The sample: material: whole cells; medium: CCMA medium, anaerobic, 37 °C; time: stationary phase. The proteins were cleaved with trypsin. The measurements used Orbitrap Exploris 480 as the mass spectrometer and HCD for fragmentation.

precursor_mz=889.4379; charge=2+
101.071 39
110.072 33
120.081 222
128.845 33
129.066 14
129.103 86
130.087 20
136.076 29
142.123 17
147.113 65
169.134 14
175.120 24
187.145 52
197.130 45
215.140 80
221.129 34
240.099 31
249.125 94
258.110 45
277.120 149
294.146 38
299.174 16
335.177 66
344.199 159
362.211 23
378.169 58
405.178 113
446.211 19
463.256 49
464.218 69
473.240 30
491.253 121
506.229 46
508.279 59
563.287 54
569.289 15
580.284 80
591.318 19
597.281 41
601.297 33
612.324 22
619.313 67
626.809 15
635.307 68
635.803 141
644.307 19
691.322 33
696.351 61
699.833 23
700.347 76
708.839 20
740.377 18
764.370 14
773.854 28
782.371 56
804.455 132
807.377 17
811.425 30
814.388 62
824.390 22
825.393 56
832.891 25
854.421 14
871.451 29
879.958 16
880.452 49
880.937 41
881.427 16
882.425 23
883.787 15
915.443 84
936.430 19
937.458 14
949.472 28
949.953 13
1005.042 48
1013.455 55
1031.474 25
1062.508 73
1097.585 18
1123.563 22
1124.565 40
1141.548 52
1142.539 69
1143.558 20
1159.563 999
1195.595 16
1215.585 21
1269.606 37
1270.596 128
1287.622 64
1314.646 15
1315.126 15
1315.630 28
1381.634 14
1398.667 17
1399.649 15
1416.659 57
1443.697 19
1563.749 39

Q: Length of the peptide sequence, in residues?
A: Length: 15 residues.

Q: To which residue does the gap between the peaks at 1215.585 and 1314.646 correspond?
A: The spacing of 99.061 matches valine (V), whose residue mass is 99.068.

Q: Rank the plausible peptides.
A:
  LTFEQPFTNHVEGMK, probability 0.99

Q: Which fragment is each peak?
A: 101.071 imm. Q, 110.072 imm. H, 120.081 imm. F, 129.103 y1-H2O, 130.087 y1-NH3, 147.113 y1, 187.145 a2, 197.130 b2-H2O, 215.140 b2, 221.129 internal TF-CO, 240.099 internal EQ-H2O, 249.125 internal TF, 258.110 internal EQ, 277.120 internal FE, 335.177 y3, 344.199 b3-H2O, 362.211 b3, 378.169 internal TFE, 405.178 internal FEQ, 446.211 y4-H2O, 463.256 a4, 464.218 y4, 473.240 b4-H2O, 491.253 b4, 506.229 internal TFEQ, 563.287 y5, 580.284 y10++, 591.318 a5, 597.281 internal PFTNH, 601.297 b5-H2O, 619.313 b5, 635.307 y11-H2O++, 635.803 y11-NH3++, 644.307 y11++, 696.351 internal PFTNHV, 699.833 y12-H2O++, 700.347 y6, 708.839 y12++, 773.854 y13-NH3++, 782.371 y13++, 807.377 b14-H2O++, 814.388 y7, 824.390 y14-NH3++, 832.891 y14++, 915.443 y8, 1062.508 y9, 1141.548 y10-H2O, 1142.539 y10-NH3, 1159.563 y10, 1215.585 b10, 1269.606 y11-H2O, 1270.596 y11-NH3, 1287.622 y11, 1314.646 b11, 1398.667 y12-H2O, 1399.649 y12-NH3, 1416.659 y12, 1443.697 b12, 1563.749 y13

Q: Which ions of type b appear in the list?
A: b2, b3, b4, b5, b10, b11 and b12.